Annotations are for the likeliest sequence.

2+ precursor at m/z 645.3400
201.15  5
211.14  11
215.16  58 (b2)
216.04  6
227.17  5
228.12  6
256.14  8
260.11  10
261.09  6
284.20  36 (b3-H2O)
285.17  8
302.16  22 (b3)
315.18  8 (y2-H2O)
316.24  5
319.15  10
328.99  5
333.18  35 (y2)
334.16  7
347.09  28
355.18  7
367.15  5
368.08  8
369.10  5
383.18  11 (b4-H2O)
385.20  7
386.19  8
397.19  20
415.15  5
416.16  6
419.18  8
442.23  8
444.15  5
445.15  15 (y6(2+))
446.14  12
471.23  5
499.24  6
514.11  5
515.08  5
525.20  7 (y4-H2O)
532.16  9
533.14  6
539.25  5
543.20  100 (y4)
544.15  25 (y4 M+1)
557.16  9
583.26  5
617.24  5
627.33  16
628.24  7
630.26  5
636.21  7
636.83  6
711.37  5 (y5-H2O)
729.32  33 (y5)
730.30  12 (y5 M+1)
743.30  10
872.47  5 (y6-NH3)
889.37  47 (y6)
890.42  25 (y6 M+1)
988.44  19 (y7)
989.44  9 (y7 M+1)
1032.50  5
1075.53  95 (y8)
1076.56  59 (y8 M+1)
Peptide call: TLSVC(+57.02)WPLWK (0.99)
Precursor error: +1.3 ppm
Intensity explained: 65%
Bond coverage: 6 of 9
Order not fixed by the main ion series: T1-L2, P7-L8, W9-K10

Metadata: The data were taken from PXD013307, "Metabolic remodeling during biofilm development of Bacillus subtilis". This one is from Bacillus subtilis subsp. subtilis NCIB 3610 = ATCC 6051 = DSM 10. Time-resolved study of metabolic remodeling during pellicle biofilm development in Bacillus subtilis, combining metabolomics, transcriptomics and proteomics. Biofilm cells were sampled at time points from 8 to 32 hours of growth; these runs are proteomic analyses of late biofilm time points. Cell pellets lysed in 6 M guanidine HCl with heating, methanol precipitation, reduction/alkylation (TCEP/CAA) in urea, overnight trypsin digestion, Strata-X desalting; peptides analysed by nanoLC-MS/MS on Orbitrap instruments. Sample details: strain: NCIB 3610; material: pellicle biofilm cells; time: 28 h. Digest: trypsin. MS2 fragmentation method: HCD. Fragment masses are of low resolution, good to about 0.5 m/z.